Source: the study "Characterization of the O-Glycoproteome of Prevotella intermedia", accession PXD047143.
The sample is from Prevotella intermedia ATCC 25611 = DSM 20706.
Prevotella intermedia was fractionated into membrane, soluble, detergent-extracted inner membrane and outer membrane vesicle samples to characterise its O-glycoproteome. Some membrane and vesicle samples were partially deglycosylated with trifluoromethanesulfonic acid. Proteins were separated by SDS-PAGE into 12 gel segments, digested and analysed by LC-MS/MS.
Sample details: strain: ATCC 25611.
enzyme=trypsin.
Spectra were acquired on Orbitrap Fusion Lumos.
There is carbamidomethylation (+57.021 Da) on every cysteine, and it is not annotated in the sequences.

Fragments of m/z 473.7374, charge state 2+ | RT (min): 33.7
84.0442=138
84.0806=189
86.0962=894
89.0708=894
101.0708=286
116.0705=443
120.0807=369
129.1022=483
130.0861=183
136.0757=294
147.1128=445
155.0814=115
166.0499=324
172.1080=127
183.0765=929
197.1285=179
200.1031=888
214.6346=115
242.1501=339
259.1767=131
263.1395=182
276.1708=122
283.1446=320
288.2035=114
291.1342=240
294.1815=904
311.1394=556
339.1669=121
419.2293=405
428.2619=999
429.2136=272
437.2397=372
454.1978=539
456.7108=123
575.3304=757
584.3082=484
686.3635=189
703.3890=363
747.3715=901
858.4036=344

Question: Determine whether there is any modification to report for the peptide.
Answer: Yes - methylation on E5.

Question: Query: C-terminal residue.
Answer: K, lysine.

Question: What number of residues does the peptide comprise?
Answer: 7 residues.

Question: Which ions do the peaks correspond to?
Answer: 147.1128 (y1 +K) | 294.1815 (y2 +F) | 437.2397 (y3 +E[Methyl]) | 584.3082 (y4 +F) | 747.3715 (y5 +Y) | 200.1031 (b2 +AQ) | 129.1022 (y1-18) | 130.0861 (y1-17) | 276.1708 (y2-18) | 419.2293 (y3-18) | 858.4036 (y6-17) | 429.2136 (y6-18^2) | 183.0765 (b2-17) | 172.1080 (a2) | 263.1395 (internal FE[Methyl]-28) | 283.1446 (internal YF-28) | 291.1342 (internal FE[Methyl]) | 311.1394 (internal YF) | 454.1978 (internal YFE[Methyl]) | 84.0442 (immonium Q-17) | 84.0806 (immonium K-17) | 101.0708 (immonium Q) | 120.0807 (immonium F) | 136.0757 (immonium Y)

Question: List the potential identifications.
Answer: AQYFE[Methyl]FK
Confidence in the match: probable